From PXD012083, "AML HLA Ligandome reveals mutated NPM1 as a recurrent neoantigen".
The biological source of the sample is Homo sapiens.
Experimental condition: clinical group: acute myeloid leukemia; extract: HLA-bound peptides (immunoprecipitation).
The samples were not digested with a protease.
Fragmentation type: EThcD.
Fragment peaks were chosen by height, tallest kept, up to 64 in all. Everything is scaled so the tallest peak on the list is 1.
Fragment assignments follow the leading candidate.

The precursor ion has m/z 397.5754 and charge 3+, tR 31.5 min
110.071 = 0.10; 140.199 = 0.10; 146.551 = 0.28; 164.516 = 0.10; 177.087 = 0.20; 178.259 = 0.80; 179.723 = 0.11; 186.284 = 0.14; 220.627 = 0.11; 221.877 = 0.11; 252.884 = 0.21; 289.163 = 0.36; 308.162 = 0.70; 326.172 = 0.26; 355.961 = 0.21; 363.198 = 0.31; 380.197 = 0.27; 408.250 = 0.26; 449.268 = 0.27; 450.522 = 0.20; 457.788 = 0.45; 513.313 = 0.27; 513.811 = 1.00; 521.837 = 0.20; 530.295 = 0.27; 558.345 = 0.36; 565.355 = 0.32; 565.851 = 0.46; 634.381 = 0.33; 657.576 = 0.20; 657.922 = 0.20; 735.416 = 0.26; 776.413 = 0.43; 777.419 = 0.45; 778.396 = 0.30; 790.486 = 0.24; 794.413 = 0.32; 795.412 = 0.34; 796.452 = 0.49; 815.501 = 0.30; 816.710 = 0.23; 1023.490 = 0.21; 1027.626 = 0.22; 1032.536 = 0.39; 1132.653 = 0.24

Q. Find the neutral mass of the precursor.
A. M = (m/z − 1.00728) × 3 = 1189.704 Da.

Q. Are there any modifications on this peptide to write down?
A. None to report.

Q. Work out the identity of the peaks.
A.
ion	m/z
c2	289.163
c6^2	408.250
b7^2	449.268
c7^2	457.788
b8^2	513.313
c8^2	521.837
c4	558.345
z5	634.381
z6	790.486
c6	815.501

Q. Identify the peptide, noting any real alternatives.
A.
  DRIRRTVKF | high

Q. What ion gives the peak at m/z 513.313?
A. At m/z 513.313 the ion is b8^2, which denotes the first 8 residues (DRIRRTVK), charge 2+.

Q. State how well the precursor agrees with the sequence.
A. Theory gives m/z 397.5754; the error is then 0.0 ppm.